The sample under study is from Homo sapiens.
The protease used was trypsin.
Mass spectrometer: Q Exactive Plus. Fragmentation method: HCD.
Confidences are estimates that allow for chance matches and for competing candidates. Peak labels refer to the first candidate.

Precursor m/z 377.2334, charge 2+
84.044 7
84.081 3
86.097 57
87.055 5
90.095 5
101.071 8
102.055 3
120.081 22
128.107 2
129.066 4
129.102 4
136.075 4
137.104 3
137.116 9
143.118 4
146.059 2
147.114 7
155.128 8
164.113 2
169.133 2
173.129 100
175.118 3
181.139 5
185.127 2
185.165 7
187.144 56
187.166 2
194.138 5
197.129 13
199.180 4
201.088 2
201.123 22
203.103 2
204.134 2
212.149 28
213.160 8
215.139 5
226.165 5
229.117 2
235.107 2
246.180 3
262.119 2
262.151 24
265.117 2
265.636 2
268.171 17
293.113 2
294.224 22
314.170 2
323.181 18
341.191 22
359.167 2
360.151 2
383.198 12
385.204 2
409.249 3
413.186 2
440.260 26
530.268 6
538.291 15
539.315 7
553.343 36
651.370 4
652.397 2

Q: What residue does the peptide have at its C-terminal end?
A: Lysine (K)

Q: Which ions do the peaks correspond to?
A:
- 84.044: imm(E-H2O)
- 86.097: imm(L/I)
- 102.055: imm(E)
- 137.116: y1-H2O
- 155.128: y1
- 173.129: a2
- 185.165: internal IV-CO
- 194.138: y2-H2O
- 201.123: b2
- 212.149: y2
- 213.160: internal IV
- 229.117: internal VE
- 268.171: y5-H2O(2+)
- 323.181: y3-H2O
- 341.191: y3
- 440.260: y4
- 553.343: y5

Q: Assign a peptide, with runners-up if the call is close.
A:
1. SLIVEGK[+8.0142]	fairly high
2. SILVEGK[+8.0142]	very low
Mass alone cannot separate the I and L versions.

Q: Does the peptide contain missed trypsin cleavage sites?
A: The peptide contains none.

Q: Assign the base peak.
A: Peak at m/z 173.129, assigned a2: the first 2 residues (SL), charge 1+, minus CO.